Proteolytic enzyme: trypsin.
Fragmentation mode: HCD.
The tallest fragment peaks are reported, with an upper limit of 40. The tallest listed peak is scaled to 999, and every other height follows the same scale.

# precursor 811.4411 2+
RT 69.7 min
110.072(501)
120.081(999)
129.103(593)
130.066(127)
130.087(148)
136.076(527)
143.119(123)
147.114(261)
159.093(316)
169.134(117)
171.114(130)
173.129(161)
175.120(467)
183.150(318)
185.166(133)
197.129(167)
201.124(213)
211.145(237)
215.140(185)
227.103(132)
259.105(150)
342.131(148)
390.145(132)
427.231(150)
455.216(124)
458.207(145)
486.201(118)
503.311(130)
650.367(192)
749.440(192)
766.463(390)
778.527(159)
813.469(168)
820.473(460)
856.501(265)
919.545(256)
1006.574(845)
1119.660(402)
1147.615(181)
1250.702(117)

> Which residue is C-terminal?
Arginine [R].

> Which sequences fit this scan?
ISGNMLSVAVFAGLSR
Conf.: near certain

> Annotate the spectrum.
imm(F) (120.081), y10 (1006.574), y1 (175.120), y8 (820.473), y11 (1119.660), y9 (919.545), b2 (201.124), y7 (749.440), y6 (650.367), a2 (173.129), int SGN (259.105), int SGNM (390.145), int VA (171.114), int VA-CO (143.119), b5-NH3 (486.201), y12 (1250.702)

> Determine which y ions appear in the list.
y1, y6, y7, y8, y9, y10, y11 and y12.

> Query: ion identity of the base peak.
The annotation at m/z 120.081 is imm(F), which stands for the immonium ion of phenylalanine.

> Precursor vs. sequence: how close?
Computed m/z 811.4402, giving +1.2 ppm error.